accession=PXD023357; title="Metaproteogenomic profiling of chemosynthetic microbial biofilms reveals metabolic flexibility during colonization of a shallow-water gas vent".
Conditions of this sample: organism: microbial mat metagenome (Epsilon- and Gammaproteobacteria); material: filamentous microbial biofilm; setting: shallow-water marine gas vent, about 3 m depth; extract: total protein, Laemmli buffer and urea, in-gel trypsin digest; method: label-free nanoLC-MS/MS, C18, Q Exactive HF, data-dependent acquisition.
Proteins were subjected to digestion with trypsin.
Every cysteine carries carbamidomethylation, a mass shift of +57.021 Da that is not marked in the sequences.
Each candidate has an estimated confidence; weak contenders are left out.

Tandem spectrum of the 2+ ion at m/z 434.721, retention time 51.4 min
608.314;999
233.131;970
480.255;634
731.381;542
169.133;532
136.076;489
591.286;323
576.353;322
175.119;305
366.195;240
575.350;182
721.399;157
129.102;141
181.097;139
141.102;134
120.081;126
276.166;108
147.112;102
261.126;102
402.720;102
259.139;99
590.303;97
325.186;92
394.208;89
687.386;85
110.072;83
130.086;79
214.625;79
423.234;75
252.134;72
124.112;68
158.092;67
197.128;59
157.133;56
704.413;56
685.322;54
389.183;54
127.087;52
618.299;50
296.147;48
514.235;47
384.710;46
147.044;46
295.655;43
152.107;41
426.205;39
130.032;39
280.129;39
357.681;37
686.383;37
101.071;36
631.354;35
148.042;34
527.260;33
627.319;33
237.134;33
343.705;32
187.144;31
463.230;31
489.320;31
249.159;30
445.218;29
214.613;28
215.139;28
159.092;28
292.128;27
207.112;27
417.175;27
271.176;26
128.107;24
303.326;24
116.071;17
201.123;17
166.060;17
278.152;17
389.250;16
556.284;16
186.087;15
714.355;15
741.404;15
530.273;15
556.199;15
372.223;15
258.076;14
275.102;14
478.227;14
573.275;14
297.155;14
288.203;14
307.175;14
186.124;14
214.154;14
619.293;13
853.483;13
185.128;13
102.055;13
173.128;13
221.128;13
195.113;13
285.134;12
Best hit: M(ox)IQGFTR (prob. 0.99)
PTMs: oxidation on M1
Chemical formula: C37H61N11O11S
Intensity explained: 48%
Cleavages seen: 6 of 6
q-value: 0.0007
Observed mass: 867.427 Da
Residues the ladder does not order: none
Matched peaks: {"101.071": "immonium Q", "120.081": "immonium F", "158.092": "y1-NH3", "175.119": "y1", "186.087": "internal-QG", "197.128": "b2-CH4SO", "233.131": "a2", "259.139": "y2-NH3", "261.126": "b2", "276.166": "y2", "295.655": "y5-H2O++", "296.147": "y5-NH3++", "325.186": "b3-CH4SO", "389.183": "b3", "402.720": "parent-CH4SO++", "423.234": "y3", "426.205": "parent-NH3++", "463.230": "y4-NH3", "480.255": "y4", "590.303": "y5-H2O", "591.286": "y5-NH3", "608.314": "y5", "721.399": "y6"}